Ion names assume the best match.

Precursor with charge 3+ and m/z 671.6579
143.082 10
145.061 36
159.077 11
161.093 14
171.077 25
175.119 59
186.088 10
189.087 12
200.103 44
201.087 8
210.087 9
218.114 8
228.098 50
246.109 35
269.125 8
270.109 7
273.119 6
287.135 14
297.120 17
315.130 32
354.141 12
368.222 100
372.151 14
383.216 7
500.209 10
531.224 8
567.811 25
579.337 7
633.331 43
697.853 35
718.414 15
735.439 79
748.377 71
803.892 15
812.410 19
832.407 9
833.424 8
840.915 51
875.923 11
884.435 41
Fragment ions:
  145.061 b2
  159.077 GT internal
  161.093 TS-CO internal
  171.077 TS-H2O internal
  175.119 y1
  186.088 GQ internal
  189.087 TS internal
  218.114 a3
  228.098 b3-H2O
  246.109 b3
  269.125 GQT-H2O internal
  273.119 SGQ internal
  287.135 GQT internal
  315.130 b4-H2O
  368.222 y6^2
  372.151 b5-H2O
  383.216 y3
  500.209 b6-H2O
  567.811 y10^2
  633.331 y11^2
  697.853 y12^2
  718.414 y6-NH3
  735.439 y6
  748.377 y13^2
  803.892 y14-NH3^2
  812.410 y14^2
  832.407 y15-NH3^2
  840.915 y15^2
  875.923 y16-NH3^2
  884.435 y16^2
Rank 1: SGTSGQTEMGNLDPVRAHR
Estimated probability: 99%
Lower-ranked matches: none
Formula: C80H133N29O30S
Intensity explained: 87%
Cleavages seen: 11 of 18
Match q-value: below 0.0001
Protein: G domain-containing protein (LtaPh_3551800, A0A640KTU8)
Residues the ladder does not order: S1-G2, G10-D13, P14-R16, A17-H18

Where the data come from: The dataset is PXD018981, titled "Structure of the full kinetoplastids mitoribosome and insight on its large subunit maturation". The study's record names Leishmania tarentolae and Trypanosoma cruzi cruzi. The protease used was trypsin. The peptide ions were fragmented by HCD; the mass spectrometer was Q Exactive.